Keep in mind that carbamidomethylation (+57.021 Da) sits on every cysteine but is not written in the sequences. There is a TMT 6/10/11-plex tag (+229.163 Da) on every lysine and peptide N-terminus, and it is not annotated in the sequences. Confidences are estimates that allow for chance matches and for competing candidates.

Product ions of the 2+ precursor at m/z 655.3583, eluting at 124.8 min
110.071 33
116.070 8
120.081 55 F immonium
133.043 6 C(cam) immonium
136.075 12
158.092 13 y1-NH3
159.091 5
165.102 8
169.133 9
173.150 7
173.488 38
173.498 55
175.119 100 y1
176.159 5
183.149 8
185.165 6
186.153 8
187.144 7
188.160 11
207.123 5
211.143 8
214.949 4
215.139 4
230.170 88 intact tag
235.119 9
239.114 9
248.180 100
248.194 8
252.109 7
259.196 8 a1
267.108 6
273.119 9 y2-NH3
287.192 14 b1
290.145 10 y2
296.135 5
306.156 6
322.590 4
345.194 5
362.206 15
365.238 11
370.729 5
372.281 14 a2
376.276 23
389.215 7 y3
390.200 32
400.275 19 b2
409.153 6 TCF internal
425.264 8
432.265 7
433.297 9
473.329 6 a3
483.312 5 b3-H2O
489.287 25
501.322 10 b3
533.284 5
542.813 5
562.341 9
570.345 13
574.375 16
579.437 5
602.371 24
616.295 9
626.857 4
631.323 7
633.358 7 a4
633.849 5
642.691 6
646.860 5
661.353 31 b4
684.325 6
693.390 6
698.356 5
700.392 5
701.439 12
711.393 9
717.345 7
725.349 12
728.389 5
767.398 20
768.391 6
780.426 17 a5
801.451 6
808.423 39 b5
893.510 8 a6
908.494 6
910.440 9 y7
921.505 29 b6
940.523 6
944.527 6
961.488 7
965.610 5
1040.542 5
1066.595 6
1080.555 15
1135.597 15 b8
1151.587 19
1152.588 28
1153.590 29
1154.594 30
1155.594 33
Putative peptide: GITCFLVDR
Confidence: 99%
PTMs: only the fixed ones; Molecular formula: C55[13C]4H97N14[15N]O16S; Monoisotopic mass: 1308.7063 Da; Precursor mass error: -3.2 ppm; Bond coverage: 8 of 8; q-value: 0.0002; Order taken from the database: none

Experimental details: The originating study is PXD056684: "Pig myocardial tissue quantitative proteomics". The sample was sourced from Sus scrofa domesticus. Recorded for this sample: strain: Large White; material: myocardial tissue. The peptides come from proteins digested with trypsin. Mass spectrometer: Orbitrap Fusion. Fragmentation method: HCD.